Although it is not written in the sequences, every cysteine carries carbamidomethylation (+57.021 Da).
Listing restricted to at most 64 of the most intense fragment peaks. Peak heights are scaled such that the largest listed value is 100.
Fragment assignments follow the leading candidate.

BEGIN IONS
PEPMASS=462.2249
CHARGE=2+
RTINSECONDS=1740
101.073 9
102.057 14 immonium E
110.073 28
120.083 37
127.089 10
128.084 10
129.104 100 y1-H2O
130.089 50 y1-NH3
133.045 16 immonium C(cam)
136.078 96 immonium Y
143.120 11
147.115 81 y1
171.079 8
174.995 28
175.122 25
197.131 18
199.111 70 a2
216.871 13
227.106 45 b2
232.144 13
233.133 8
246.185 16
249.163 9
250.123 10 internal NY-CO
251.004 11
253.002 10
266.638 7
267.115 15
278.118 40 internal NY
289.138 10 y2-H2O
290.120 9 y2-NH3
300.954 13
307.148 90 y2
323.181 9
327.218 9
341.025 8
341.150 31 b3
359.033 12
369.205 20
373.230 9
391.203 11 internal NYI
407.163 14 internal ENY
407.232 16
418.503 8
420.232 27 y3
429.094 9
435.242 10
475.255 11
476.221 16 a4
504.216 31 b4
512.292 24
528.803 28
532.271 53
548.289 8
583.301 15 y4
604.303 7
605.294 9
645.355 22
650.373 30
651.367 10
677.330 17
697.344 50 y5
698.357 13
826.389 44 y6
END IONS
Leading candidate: PENYICK - confident, 99%
Chemical formula: C40H62N10O13S
Calculated monoisotopic mass: 922.4219 Da
Share of listed intensity explained: 57%
Cleavages seen: 6 of 6
Observed mass: 922.435 Da
Cleavage: one end was not made by the enzyme
Order not shown by the fragments: none

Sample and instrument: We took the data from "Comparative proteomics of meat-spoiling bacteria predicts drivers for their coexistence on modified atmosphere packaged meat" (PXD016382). Enzymatic digestion was performed using trypsin. Fragmentation by HCD; spectra measured on Q Exactive HF-X.